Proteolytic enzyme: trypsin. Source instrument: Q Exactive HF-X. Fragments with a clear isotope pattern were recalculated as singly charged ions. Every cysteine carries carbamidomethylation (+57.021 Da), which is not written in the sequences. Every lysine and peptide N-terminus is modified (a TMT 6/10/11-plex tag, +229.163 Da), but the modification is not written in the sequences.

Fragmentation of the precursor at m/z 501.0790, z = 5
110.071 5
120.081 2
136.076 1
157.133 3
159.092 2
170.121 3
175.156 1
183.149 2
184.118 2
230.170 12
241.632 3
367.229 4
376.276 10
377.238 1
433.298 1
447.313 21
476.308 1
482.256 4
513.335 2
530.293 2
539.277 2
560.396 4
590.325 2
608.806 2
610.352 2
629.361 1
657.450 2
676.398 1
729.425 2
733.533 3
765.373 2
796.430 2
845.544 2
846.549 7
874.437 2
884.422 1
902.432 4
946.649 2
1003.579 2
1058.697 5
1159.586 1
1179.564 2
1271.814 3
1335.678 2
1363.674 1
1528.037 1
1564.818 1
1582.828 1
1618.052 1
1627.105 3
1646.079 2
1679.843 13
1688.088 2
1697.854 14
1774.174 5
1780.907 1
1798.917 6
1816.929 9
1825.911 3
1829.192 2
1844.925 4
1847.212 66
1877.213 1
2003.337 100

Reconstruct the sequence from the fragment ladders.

The precursor's neutral mass is 2500.359 Da, given m/z 501.0790 and charge 5+.

Reading from the C-terminal end, the y series starts at water plus a proton (19.018):
y1 376.276: +357.258 = K(+229.16)
y2 447.313: +71.037 = A
y3 560.396: +113.083 = L/I
y4 657.450: +97.054 = P
Subtract the last y ion from the whole peptide (MH+): 1843.92 = a stretch that the mass alone does not identify

Starting from a proton (1.007), the b series reads from the N-terminus:
b1 367.229: +366.222 = H with the terminal +229.16
b2 482.256: +115.027 = a gap consistent with D
b3 539.277: +57.021 = G
b5 765.373: +226.096 = a gap that fits E + P (order open)
b6 902.432: +137.059 = H
b? 1582.828: +680.396 = a stretch that the mass alone does not identify
b? 1697.854: +115.026 = D
b? 1844.925: +147.071 = F

So far the sequence reads H(115.027 Da)G(226.096 Da)H(680.396 Da)DFPLAK, with masses in place of the unread parts. Each L may be isoleucine.

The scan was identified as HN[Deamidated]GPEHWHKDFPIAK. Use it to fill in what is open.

115.027 = N[Deamidated] (calculated 115.027)
226.096 = PE (calculated 226.095)
680.396 = WHK[TMT6plex] (calculated 680.396)
Whole peptide: calculated 2500.358 Da, measured 2500.359.

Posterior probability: 99%
Annotation: y2+ = 447.313, b10+ = 1697.854, b10-H2O+ = 1679.843, tag ion = 230.170, y1+ = 376.276, a11+ = 1816.929, imm. H = 110.071, b11+ = 1844.925, b6+ = 902.432, b1+ = 367.229, b2+ = 482.256, y3+ = 560.396, b2++ = 241.632, y4+ = 657.450, int. HKD = 610.352, b1++ = 184.118, imm. F = 120.081, int. WHKD = 796.430, b3+ = 539.277, imm. W = 159.092, a6+ = 874.437, b5+ = 765.373, b6-H2O+ = 884.422, b9+ = 1582.828, b9-H2O+ = 1564.818